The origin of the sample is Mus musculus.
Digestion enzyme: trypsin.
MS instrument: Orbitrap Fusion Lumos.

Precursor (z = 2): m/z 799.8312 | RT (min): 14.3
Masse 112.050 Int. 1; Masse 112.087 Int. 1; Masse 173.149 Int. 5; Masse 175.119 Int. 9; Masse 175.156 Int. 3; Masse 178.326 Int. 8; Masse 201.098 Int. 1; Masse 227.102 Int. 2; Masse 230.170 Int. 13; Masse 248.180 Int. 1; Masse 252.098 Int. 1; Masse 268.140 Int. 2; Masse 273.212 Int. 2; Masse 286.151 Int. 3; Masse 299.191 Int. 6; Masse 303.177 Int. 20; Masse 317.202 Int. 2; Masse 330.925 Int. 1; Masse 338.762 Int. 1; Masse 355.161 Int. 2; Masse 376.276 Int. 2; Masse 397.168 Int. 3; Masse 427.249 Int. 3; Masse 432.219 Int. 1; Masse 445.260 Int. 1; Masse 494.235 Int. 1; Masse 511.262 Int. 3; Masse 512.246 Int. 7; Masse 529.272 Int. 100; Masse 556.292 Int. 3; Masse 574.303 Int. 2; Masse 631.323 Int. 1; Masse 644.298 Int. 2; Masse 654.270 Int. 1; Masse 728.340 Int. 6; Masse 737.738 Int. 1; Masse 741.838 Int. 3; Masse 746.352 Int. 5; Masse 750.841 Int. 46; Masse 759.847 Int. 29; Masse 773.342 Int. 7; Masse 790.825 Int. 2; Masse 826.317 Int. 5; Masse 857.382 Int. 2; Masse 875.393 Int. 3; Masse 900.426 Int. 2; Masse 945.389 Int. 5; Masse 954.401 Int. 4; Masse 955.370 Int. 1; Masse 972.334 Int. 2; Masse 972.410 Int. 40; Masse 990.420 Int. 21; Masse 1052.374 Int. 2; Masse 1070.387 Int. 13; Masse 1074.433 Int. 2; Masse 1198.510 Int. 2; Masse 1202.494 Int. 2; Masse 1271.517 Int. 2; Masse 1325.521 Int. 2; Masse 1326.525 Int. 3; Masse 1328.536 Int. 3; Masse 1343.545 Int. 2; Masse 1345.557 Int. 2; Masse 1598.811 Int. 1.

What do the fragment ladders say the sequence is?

The 2+ precursor ion, m/z 799.8312, has neutral mass 1597.648 Da.

y series, C-terminal end first, starting from the mass of water plus a proton (19.018):
y1 175.119: +156.101 = R
y2 303.177: +128.058 = Q
y3 432.219: +129.042 = E
y4 529.272: +97.053 = P
y5 644.298: +115.026 = D
y6 773.342: +129.044 = E
y8 945.389: +172.047 = a gap that could be D + G
y9 1074.433: +129.044 = E
y10 1202.494: +128.061 = Q
From the last y ion to the whole peptide (MH+): 396.16 = S(+79.97) with the terminal +229.16

b series | from N-terminus | start H+ (1.007):
b1 397.168: +396.161 = S(+79.97) with the terminal +229.16
b3 654.270: +257.102 = a gap that could be A + W, or E + Q
b5 826.317: +172.047 = a gap that could be D + G
b7 1070.387: +244.070 = a gap that could be D + E, or M(+15.99) + P

Partial sequence: (tmt)-S(ph)QE<172.047>EDPEQR.

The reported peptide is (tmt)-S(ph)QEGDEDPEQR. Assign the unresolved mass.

172.047: GD, 172.048 by calculation
The peptide's calculated mass is 1597.646 Da.

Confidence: 99%
Peaks accounted for: 175.119 (y1), 303.177 (y2), 432.219 (y3), 529.272 (y4), 644.298 (y5), 773.342 (y6), 945.389 (y8), 1074.433 (y9), 1202.494 (y10), 397.168 (b1), 654.270 (b3), 826.317 (b5), 1070.387 (b7), 286.151 (y2-NH3), 511.262 (y4-H2O), 512.246 (y4-NH3), 427.249 (b2-H3PO4), 556.292 (b3-H3PO4), 728.340 (b5-H3PO4), 857.382 (b6-H3PO4), 972.410 (b7-H3PO4), 1052.374 (b7-H2O), 1198.510 (b9-H3PO4), 750.841 (prec-H3PO4²⁺), 790.825 (prec-H2O²⁺), 227.102 (internal-PE), 355.161 (internal-PEQ), 112.087 (imm R-NH3), 230.170 (cleaved tag)